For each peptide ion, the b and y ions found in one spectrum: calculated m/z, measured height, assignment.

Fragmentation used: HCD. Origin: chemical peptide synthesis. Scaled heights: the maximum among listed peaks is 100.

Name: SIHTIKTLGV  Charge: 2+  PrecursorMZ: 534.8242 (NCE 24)
118.086 15 = y1
175.108 5 = y2
201.123 5 = b2
338.182 21 = b3
389.239 4 = y4
434.766 100 = y8^2
439.230 4 = b4
447.774 7 = b8^2
476.285 4 = b9^2
517.334 4 = y5
552.314 5 = b5
630.419 8 = y6
731.466 27 = y7
868.525 12 = y8
894.541 4 = b8

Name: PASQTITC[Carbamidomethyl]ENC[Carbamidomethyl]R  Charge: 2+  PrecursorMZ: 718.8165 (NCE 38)
169.097 59 = b2
175.119 15 = y1
256.129 27 = b3
335.150 6 = y2
384.188 10 = b4
449.193 22 = y3
485.235 6 = b5
578.235 11 = y4
738.266 31 = y5
839.313 100 = y6
952.398 58 = y7
1053.445 63 = y8
1181.504 16 = y9
1268.536 41 = y10
1339.573 20 = y11

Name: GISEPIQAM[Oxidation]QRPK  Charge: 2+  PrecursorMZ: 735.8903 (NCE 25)
171.113 8 = b2
244.166 9 = y2
258.145 11 = b3
387.187 8 = b4
400.267 5 = y3
484.240 2 = b5
528.325 4 = y4
542.800 100 = y9^2
597.324 2 = b6
607.322 14 = y10^2
614.311 2 = b11^2
650.838 55 = y11^2
675.361 7 = y5
707.380 2 = y12^2
725.383 4 = b7
746.398 17 = y6
874.456 18 = y7
987.540 6 = y8
1084.593 62 = y9
1227.615 7 = b11
1300.668 7 = y11

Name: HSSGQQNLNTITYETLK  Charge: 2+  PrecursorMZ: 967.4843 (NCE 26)
147.113 23 = y1
225.098 100 = b2
260.197 25 = y2
312.130 11 = b3
361.245 43 = y3
369.152 6 = b4
490.287 25 = y4
497.210 26 = b5
534.247 2 = b10^2
625.269 31 = b6
641.313 12 = b12^2
653.350 26 = y5
739.312 17 = b7
754.398 59 = y6
787.366 12 = b14^2
837.890 18 = b15^2
852.396 33 = b8
855.439 7 = y15^2
867.482 18 = y7
894.432 6 = b16^2
898.955 43 = y16^2
1067.486 16 = b10
1082.573 36 = y9
1180.571 47 = b11
1195.657 16 = y10
1281.618 18 = b12
1309.700 21 = y11
1437.758 14 = y12
1444.682 10 = b13
1573.724 13 = b14
1622.838 7 = y14
1674.772 6 = b15
1709.870 26 = y15
1787.856 3 = b16
1796.902 6 = y16

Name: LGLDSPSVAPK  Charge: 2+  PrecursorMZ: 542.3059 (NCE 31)
147.113 13 = y1
171.113 45 = b2
244.166 53 = y2
251.155 2 = y5^2
284.197 13 = b3
299.682 3 = y6^2
315.203 32 = y3
343.198 7 = y7^2
399.224 21 = b4
414.271 4 = y4
457.253 5 = y9^2
485.764 2 = y10^2
486.256 6 = b5
501.303 5 = y5
598.356 64 = y6
670.341 5 = b7
685.388 67 = y7
800.415 100 = y8
840.446 2 = b9
913.499 24 = y9
970.520 68 = y10

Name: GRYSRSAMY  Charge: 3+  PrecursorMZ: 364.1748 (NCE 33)
182.081 87 = y1
214.130 6 = b2
310.667 70 = b5^2
354.183 83 = b6^2
389.701 100 = b7^2
455.222 16 = b8^2
464.225 8 = b4
778.395 26 = b7

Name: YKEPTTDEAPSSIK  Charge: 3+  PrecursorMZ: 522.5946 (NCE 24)
147.113 2 = y1
260.197 1 = y2
266.160 29 = y5^2
292.166 11 = b2
301.679 7 = y6^2
310.158 3 = b5^2
347.229 2 = y3
360.682 3 = b6^2
366.200 1 = y7^2
418.195 17 = b7^2
421.208 7 = b3
423.714 4 = y8^2
434.261 5 = y4
474.238 6 = y9^2
482.717 20 = b8^2
518.235 17 = b9^2
524.761 1 = y10^2
531.314 100 = y5
573.288 4 = y11^2
602.351 35 = y6
610.278 1 = b11^2
619.309 8 = b5
637.809 4 = y12^2
701.857 8 = y13^2
710.336 1 = b13^2
720.356 6 = b6
731.393 22 = y7
835.383 8 = b7
846.420 19 = y8
947.468 6 = y9
964.426 11 = b8
1035.463 6 = b9
1048.516 1 = y10

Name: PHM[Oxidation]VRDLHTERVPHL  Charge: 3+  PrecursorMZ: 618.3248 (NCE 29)
132.102 15 = y1
235.119 65 = b2
269.161 15 = y2
366.214 19 = y3
376.679 16 = b6^2
494.770 42 = y8^2
501.751 12 = b8^2
551.312 100 = y9^2
552.274 12 = b9^2
694.846 13 = b11^2
736.410 30 = y12^2
744.380 13 = b12^2
752.351 51 = b6
809.928 71 = y13^2
851.473 41 = y7
861.436 15 = b14^2
878.457 26 = y14^2
988.532 12 = y8

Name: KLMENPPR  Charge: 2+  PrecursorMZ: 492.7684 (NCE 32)
175.119 5 = y1
242.186 7 = b2
272.172 3 = y2
369.224 23 = y3
372.179 1 = y6^2
373.227 3 = b3
428.721 1 = y7^2
483.267 25 = y4
502.269 2 = b4
612.310 25 = y5
616.312 2 = b5
713.365 1 = b6
743.350 100 = y6
810.418 1 = b7
856.435 68 = y7

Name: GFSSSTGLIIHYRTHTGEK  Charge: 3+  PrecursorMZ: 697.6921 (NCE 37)
147.113 64 = y1
205.097 74 = b2
333.177 16 = y3
434.225 27 = y4
564.781 19 = y9^2
762.918 56 = y13^2
813.442 24 = y14^2
943.990 40 = y17^2
991.496 56 = y8
1128.554 100 = y9
1241.639 63 = y10
1354.723 23 = y11

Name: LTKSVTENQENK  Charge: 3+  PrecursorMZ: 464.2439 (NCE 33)
147.113 25 = y1
215.139 35 = b2
261.156 71 = y2
343.234 5 = b3
380.216 3 = b7^2
390.198 37 = y3
430.266 11 = b4
437.237 5 = b8^2
518.257 33 = y4
529.334 16 = b5
588.796 38 = y10^2
630.382 11 = b6
632.300 100 = y5
639.320 42 = y11^2
759.425 11 = b7
761.342 54 = y6
862.390 39 = y7
961.458 17 = y8
1048.491 60 = y9

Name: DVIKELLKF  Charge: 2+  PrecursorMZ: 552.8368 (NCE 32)
166.086 47 = y1
215.103 91 = b2
294.181 95 = y2
328.187 20 = b3
389.247 12 = y6^2
407.265 14 = y3
445.789 48 = y7^2
456.282 5 = b4
470.297 6 = b8^2
495.323 11 = y8^2
520.349 11 = y4
585.324 53 = b5
649.392 38 = y5
698.408 100 = b6
777.487 85 = y6
811.492 80 = b7
890.571 71 = y7
939.587 6 = b8